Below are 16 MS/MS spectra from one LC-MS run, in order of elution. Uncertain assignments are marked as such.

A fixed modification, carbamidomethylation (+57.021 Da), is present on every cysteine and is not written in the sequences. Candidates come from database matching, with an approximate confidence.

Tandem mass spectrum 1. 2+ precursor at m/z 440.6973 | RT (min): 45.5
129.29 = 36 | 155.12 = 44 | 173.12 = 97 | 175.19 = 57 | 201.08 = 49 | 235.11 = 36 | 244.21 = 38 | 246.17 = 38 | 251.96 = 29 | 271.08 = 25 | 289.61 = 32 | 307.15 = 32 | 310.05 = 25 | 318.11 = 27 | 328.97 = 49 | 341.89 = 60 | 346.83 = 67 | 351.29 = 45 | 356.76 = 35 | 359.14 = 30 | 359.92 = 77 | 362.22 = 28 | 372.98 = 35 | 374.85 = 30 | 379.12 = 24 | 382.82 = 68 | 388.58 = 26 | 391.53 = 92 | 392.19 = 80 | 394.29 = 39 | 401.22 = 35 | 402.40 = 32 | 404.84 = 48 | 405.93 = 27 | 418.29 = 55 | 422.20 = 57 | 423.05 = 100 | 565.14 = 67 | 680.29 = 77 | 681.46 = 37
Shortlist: {"AEDFQDR": "90%"}
PTMs: none
Elemental formula: C36H53N11O15
Bonds covered: 4 of 6
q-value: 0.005
Source protein: Glycogen phosphorylase (GPH1, P06738)
Measured neutral mass: 879.380 Da
Ions assigned:
| m/z | ion |
|---|---|
| 173.12 | a2 |
| 175.19 | y1 |
| 201.08 | b2 |
| 418.29 | y3 |
| 565.14 | y4 |
| 680.29 | y5 |
| 681.46 | y5 M+1 |

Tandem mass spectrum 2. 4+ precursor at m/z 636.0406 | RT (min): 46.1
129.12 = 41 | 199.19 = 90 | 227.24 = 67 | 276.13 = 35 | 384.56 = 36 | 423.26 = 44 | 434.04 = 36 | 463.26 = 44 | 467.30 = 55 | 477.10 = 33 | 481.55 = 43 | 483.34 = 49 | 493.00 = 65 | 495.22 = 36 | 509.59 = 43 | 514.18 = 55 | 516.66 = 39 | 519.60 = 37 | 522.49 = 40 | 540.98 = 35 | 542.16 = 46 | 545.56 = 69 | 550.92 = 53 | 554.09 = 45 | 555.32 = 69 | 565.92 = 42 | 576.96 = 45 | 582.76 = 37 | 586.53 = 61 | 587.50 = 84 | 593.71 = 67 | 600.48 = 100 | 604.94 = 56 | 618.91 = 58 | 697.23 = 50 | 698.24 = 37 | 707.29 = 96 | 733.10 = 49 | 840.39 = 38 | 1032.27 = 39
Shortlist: {"IITTHTPHSS[+79.9663]KEPS[+79.9663]PAPHSNDK": "20%", "IITTHTPHS[+79.9663]SKEPS[+79.9663]PAPHSNDK": "15%", "IITTHT[+79.9663]PHSSKEPS[+79.9663]PAPHSNDK": "15%", "IITTHT[+79.9663]PHSS[+79.9663]KEPSPAPHSNDK": "5%"}
These differ only in where the modification sits.
Measured neutral mass: 2540.133 Da
Ions assigned (first sequence):
| m/z | ion |
|---|---|
| 129.12 | y1-18 |
| 199.19 | a2 |
| 227.24 | b2 |
| 463.26 | y4 |
| 593.71 | b11-98^2+ or y15^3+ |
| 600.48 | y5 |
| 697.23 | y6 |
| 707.29 | b12^2+ |
| 1032.27 | y9 |

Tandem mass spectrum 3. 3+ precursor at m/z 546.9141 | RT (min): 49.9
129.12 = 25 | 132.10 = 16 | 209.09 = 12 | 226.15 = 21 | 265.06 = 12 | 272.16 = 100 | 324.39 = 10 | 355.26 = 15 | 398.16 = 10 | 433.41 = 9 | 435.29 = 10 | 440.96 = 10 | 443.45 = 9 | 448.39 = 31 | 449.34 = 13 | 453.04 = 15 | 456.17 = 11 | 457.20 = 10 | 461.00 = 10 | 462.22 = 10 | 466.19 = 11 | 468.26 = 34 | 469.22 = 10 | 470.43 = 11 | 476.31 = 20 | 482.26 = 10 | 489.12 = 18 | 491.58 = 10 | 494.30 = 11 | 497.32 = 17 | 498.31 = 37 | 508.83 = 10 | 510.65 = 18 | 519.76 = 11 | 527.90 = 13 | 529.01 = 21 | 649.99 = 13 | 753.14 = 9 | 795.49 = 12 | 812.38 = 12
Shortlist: {"NQDENKDTQLT[+79.9663]PR": "98%"}
PTMs: phosphorylation on T11
Elemental formula: C62H104N21O29P
Bonds covered: 5 of 12
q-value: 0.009
Source protein: Choline-phosphate cytidylyltransferase (PCT1, P13259)
Measured neutral mass: 1637.720 Da
Ions assigned:
| m/z | ion |
|---|---|
| 226.15 | b2-17 |
| 272.16 | y2 |
| 355.26 | y3-98 |
| 398.16 | y6^2+ |
| 453.04 | y3 |
| 456.17 | y7^2+ |
| 468.26 | y4-98 |
| 469.22 | y4-98 M+1 |
| 519.76 | y8^2+ |
| 527.90 | y9-98^2+ |
| 649.99 | y11-98^2+ |
| 795.49 | y6 |
| 812.38 | y7-98 |

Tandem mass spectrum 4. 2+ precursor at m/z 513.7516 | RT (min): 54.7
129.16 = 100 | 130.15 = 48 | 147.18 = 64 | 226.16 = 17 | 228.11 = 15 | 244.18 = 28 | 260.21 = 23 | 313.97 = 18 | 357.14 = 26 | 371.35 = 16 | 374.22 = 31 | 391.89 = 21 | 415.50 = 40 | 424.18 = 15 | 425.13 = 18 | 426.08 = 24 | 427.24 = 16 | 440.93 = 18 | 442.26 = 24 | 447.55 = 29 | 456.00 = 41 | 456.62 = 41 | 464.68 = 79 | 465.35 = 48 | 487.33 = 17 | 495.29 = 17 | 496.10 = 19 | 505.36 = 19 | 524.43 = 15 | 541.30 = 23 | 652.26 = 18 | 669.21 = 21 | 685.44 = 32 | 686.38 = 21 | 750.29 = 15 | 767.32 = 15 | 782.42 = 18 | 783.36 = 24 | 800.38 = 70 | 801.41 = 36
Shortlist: {"KDS[+79.9663]ELNIK": "95%"}
PTMs: phosphorylation on S3
Elemental formula: C40H72N11O18P
Bonds covered: 5 of 7
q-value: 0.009
Source protein: Cystathionine beta-lyase (STR3, P53101)
Measured neutral mass: 1025.489 Da
Ions assigned:
| m/z | ion |
|---|---|
| 129.16 | y1-18 |
| 147.18 | y1 |
| 226.16 | b2-18 |
| 244.18 | b2 |
| 260.21 | y2 |
| 374.22 | y3 |
| 391.89 | b7-98^2+ |
| 440.93 | b7^2+ or y7-18^2+ |
| 442.26 | b4-98 |
| 464.68 | prec-98^2+ |
| 487.33 | y4 |
| 685.44 | y6-98 |
| 750.29 | b6-17 |
| 767.32 | b6 |
| 782.42 | b7-98 |
| 783.36 | y6 |
| 800.38 | y7-98 |
| 801.41 | y7-98 M+1 |

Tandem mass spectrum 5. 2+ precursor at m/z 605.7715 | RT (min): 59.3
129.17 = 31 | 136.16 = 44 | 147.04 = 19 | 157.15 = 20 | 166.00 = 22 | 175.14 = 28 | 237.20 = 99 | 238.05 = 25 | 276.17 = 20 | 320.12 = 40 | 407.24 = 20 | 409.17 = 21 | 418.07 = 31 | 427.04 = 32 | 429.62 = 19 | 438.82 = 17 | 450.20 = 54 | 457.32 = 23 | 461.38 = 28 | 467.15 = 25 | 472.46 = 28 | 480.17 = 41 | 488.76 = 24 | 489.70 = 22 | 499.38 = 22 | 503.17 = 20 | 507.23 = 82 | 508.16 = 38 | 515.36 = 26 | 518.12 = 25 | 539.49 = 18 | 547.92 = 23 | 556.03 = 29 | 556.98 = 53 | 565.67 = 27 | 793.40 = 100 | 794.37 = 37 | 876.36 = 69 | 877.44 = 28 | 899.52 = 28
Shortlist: {"VHT[+79.9663]PTDASFR": "98%"}
PTMs: phosphorylation on T3
Elemental formula: C49H76N15O19P
Bonds covered: 6 of 9
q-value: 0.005
Source protein: CCR4-NOT transcriptional complex subunit CAF120 (CAF120, P53836)
Measured neutral mass: 1209.528 Da
Ions assigned:
| m/z | ion |
|---|---|
| 157.15 | y1-18 |
| 175.14 | y1 |
| 237.20 | b2 |
| 320.12 | b3-98 |
| 409.17 | y3 |
| 418.07 | b3 |
| 438.82 | y8-98^2+ |
| 480.17 | y4 |
| 507.23 | y9-98^2+ |
| 515.36 | b4 |
| 518.12 | b5-98 |
| 556.98 | prec-98^2+ |
| 793.40 | y7 |
| 794.37 | y7 M+1 |
| 876.36 | y8-98 |
| 877.44 | y8-98 M+1 |

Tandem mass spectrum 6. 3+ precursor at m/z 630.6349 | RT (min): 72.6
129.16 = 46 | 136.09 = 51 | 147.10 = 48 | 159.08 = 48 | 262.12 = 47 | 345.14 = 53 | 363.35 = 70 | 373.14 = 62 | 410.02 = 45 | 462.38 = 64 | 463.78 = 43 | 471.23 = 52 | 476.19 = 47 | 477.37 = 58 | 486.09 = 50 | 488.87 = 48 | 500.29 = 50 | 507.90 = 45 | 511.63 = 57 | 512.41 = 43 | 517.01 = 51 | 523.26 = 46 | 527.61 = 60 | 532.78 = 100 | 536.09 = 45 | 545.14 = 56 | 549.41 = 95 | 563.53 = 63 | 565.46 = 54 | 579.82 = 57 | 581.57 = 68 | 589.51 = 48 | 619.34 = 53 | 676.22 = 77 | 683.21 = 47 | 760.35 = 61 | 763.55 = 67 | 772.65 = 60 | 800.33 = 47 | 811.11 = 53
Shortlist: {"GNS[+79.9663]LSRGSNSSSSLLTSR": "55%", "GNSLS[+79.9663]RGSNSSSSLLTSR": "15%", "GNSLSRGS[+79.9663]NSSSSLLTSR": "5%"}
These differ only in where the modification sits.
Measured neutral mass: 1888.883 Da
Ions assigned (first sequence):
| m/z | ion |
|---|---|
| 262.12 | y2 |
| 363.35 | y3 |
| 476.19 | y4 |
| 477.37 | b9^2+ |
| 589.51 | y5 |
| 763.55 | y7 |

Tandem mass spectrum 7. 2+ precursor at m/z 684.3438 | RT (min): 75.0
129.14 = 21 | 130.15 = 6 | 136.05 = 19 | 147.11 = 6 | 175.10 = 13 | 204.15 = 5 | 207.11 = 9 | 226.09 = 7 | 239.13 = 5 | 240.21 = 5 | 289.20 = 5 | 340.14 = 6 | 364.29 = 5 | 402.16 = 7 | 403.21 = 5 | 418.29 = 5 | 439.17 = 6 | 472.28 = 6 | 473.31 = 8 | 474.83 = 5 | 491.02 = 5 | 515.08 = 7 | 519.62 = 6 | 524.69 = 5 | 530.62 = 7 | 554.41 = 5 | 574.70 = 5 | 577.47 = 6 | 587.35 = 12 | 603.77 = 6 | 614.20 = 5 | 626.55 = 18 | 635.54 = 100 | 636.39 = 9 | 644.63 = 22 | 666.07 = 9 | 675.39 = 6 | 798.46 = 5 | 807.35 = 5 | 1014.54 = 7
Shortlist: {"VRTDDS[+79.9663]VLLNR": "99%"}
PTMs: phosphorylation on S6
Elemental formula: C53H95N18O22P
Bonds covered: 5 of 10
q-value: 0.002
Source protein: Nucleoporin NDC1 (NDC1, P32500)
Measured neutral mass: 1366.673 Da
Ions assigned:
| m/z | ion |
|---|---|
| 175.10 | y1 |
| 239.13 | b2-17 |
| 289.20 | y2 |
| 340.14 | b3-17 |
| 402.16 | y3 |
| 472.28 | b4 |
| 587.35 | b5 |
| 635.54 | prec-98^2+ |
| 675.39 | prec-18^2+ |
| 798.46 | y7-98 |
| 1014.54 | y9-98 |

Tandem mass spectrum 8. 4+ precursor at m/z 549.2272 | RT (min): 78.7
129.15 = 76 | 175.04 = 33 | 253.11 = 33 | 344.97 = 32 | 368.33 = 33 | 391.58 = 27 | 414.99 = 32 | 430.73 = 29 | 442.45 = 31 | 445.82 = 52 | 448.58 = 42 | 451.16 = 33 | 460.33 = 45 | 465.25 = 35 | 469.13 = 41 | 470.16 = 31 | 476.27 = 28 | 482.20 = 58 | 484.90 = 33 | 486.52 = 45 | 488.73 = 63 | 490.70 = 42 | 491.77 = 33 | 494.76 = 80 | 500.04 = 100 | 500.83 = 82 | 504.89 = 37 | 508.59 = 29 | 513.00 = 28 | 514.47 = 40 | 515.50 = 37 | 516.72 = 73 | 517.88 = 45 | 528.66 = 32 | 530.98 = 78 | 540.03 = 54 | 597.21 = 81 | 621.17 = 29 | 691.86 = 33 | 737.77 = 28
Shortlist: no reliable match
Measured neutral mass: 2192.880 Da

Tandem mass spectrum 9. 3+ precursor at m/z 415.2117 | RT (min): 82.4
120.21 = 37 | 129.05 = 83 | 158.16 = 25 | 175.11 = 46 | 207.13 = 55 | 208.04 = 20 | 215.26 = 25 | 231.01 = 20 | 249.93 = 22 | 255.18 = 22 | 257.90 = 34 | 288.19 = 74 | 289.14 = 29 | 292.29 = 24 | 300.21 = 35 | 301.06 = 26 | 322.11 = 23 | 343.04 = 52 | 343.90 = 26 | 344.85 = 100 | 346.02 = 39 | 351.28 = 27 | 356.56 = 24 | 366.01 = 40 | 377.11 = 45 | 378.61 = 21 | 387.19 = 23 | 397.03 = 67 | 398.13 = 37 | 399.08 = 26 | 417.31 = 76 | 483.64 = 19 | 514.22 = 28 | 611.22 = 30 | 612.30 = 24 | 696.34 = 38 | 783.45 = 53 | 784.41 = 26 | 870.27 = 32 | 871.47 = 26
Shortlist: {"KFSSLS[+79.9663]PELR": "35%", "KFS[+79.9663]SLSPELR": "30%", "KFSS[+79.9663]LSPELR": "30%"}
These differ only in where the modification sits.
Source protein: Lysophospholipase NTE1 (NTE1, Q04958)
Measured neutral mass: 1242.613 Da
Ions assigned (first sequence):
| m/z | ion |
|---|---|
| 120.21 | imm(F) |
| 158.16 | y1-17 |
| 175.11 | y1 |
| 257.90 | y4^2+ |
| 288.19 | y2 |
| 292.29 | y5-98^2+ |
| 356.56 | b6-18^2+ |
| 366.01 | b6^2+ |
| 417.31 | y3 |
| 514.22 | y4 |

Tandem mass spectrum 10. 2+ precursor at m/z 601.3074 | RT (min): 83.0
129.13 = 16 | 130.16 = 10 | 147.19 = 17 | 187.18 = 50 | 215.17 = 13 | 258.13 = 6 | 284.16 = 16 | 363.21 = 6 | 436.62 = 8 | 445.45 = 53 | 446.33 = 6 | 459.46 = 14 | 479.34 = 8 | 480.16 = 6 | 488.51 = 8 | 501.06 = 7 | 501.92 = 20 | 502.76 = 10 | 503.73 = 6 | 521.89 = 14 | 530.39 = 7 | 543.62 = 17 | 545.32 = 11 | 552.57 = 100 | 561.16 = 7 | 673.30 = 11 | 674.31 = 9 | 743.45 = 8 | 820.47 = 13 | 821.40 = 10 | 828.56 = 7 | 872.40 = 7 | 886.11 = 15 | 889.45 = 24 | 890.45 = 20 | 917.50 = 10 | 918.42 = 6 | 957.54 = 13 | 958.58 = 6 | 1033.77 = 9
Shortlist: {"TLS[+79.9663]FQRLEK": "99%"}
PTMs: phosphorylation on S3
Elemental formula: C50H85N14O18P
Bonds covered: 5 of 8
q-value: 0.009
Source protein: NAD-specific glutamate dehydrogenase (GDH2, P33327)
Measured neutral mass: 1200.600 Da
Ions assigned:
| m/z | ion |
|---|---|
| 129.13 | y1-18 |
| 147.19 | y1 |
| 187.18 | a2 |
| 215.17 | b2 |
| 258.13 | y2-18 |
| 284.16 | b3-98 |
| 445.45 | y7-98^2+ |
| 479.34 | b8-98^2+ |
| 501.92 | y8-98^2+ |
| 545.32 | y4 |
| 552.57 | prec-98^2+ |
| 673.30 | y5 |
| 820.47 | y6 |
| 828.56 | b7-98 |
| 889.45 | y7-98 |
| 957.54 | b8-98 |
| 958.58 | b8-98 M+1 |

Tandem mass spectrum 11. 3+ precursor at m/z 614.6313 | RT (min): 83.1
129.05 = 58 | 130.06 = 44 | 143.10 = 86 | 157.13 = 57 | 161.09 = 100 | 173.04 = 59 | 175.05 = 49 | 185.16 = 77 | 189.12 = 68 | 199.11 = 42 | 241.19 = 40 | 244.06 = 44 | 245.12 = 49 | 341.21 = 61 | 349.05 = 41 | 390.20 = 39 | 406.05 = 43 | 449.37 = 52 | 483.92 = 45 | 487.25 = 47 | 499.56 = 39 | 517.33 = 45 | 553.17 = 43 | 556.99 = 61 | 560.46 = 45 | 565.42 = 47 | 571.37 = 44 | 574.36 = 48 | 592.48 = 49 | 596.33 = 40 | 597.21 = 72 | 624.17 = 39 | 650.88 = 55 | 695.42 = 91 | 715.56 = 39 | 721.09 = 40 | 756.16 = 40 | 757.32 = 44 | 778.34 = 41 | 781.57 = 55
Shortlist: no reliable match
Measured neutral mass: 1840.872 Da

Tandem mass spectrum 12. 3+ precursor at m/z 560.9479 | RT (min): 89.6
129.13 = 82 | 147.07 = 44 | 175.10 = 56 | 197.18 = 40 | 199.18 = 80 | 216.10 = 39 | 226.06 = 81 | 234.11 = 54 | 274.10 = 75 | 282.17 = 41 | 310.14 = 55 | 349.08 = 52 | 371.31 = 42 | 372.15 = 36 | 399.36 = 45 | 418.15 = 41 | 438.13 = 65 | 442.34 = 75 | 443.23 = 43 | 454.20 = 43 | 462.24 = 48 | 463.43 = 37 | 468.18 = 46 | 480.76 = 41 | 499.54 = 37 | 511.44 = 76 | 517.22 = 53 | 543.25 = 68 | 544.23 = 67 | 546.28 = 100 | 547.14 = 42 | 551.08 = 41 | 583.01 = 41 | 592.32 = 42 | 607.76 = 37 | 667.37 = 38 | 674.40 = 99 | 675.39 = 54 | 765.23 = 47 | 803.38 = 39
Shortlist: no reliable match
Measured neutral mass: 1679.822 Da

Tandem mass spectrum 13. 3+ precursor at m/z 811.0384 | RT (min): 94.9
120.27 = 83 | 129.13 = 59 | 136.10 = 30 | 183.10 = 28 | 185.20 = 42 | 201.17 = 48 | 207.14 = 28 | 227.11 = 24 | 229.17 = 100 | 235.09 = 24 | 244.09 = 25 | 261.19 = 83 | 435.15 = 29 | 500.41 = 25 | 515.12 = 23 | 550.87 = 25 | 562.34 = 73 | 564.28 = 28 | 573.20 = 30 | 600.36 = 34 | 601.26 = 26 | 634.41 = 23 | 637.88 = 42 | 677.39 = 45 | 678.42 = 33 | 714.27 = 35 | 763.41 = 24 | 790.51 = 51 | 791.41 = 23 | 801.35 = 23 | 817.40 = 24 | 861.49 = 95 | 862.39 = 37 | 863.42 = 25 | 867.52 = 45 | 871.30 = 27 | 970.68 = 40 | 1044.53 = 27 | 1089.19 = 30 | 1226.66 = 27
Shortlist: {"LDFSSSNSHNSS[+79.9663]QVALDSTINK": "20%", "LDFSS[+79.9663]SNSHNSSQVALDSTINK": "15%", "LDFSSSNSHNS[+79.9663]SQVALDSTINK": "15%", "LDFS[+79.9663]SSNSHNSSQVALDSTINK": "15%"}
These differ only in where the modification sits.
Measured neutral mass: 2430.093 Da
Ions assigned (first sequence):
| m/z | ion |
|---|---|
| 120.27 | imm(F) |
| 129.13 | y1-18 |
| 201.17 | a2 |
| 229.17 | b2 |
| 244.09 | y2-17 |
| 261.19 | y2 |
| 435.15 | a4 |
| 562.34 | y5 |
| 677.39 | y6 |
| 790.51 | y7 |
| 791.41 | y7 M+1 |
| 861.49 | y8 |
| 862.39 | y8 M+1 |

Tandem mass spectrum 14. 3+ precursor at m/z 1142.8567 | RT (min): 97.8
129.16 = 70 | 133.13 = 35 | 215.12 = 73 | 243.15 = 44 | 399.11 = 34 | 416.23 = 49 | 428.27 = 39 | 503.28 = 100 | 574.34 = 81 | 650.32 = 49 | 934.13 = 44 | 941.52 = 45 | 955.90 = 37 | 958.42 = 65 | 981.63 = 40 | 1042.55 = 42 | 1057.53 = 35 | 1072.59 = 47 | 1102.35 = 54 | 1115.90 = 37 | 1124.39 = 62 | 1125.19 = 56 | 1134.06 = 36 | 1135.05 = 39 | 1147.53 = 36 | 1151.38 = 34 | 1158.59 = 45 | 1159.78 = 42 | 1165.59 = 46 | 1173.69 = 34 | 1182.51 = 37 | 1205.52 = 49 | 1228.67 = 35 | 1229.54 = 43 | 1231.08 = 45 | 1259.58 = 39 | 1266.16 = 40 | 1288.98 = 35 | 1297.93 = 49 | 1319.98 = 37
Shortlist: {"IECSSNPDDPIRVTT[+79.9663]PM[+15.9949]GTTTVNNNISPSGR": "45%", "IECS[+79.9663]SNPDDPIRVTTPM[+15.9949]GTTTVNNNISPSGR": "15%", "IECSS[+79.9663]NPDDPIRVTTPM[+15.9949]GTTTVNNNISPSGR": "15%", "IECSSNPDDPIRVT[+79.9663]TPM[+15.9949]GTTTVNNNISPSGR": "10%"}
These differ only in where the modification sits.
Source protein: Transcriptional regulatory protein SIN3 (SIN3, P22579)
Measured neutral mass: 3425.548 Da
Ions assigned (first sequence):
| m/z | ion |
|---|---|
| 215.12 | a2 |
| 243.15 | b2 |
| 416.23 | y4 |
| 503.28 | y5 |
| 958.42 | y9 |
| 1057.53 | y10 |
| 1135.05 | b20^2+ |
| 1158.59 | y11 |
| 1205.52 | y22^2+ |
| 1228.67 | b11 |
| 1259.58 | y12 |

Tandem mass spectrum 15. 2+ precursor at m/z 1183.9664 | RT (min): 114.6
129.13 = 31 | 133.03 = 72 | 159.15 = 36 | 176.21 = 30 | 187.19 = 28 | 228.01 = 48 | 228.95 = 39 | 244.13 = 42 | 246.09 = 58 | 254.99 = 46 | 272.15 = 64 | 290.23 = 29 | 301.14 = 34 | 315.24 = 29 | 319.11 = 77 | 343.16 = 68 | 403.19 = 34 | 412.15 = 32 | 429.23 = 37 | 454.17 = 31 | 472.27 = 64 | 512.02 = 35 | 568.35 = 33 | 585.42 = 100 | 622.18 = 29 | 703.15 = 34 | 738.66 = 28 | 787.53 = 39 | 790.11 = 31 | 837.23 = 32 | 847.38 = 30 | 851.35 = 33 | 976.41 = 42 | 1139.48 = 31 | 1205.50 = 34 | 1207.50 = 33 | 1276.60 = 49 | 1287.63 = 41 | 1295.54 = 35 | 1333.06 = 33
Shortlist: unidentified
Measured neutral mass: 2365.918 Da

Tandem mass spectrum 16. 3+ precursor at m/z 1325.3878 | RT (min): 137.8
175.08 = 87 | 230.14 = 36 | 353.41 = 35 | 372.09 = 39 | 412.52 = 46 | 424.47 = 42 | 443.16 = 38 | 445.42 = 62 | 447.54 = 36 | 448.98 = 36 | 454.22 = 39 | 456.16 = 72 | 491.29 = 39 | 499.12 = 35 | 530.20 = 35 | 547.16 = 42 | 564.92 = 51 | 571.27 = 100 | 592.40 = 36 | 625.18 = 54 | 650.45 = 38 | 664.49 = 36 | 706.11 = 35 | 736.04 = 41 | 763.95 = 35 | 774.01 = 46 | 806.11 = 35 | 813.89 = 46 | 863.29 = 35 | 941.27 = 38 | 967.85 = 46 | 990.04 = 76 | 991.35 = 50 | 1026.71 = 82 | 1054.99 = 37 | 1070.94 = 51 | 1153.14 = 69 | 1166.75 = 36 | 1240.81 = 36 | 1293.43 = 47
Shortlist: none found
Measured neutral mass: 3973.142 Da

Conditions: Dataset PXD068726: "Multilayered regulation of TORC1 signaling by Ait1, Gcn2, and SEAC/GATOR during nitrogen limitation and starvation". The sample was taken from Saccharomyces cerevisiae. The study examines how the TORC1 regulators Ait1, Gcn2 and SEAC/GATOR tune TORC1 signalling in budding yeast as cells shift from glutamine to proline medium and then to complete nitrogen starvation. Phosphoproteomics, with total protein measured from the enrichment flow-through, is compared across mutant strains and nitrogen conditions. Proteolysis was carried out with trypsin. The peptides were measured on Orbitrap Fusion Lumos. Fragment masses are of low resolution, good to about 0.5 m/z.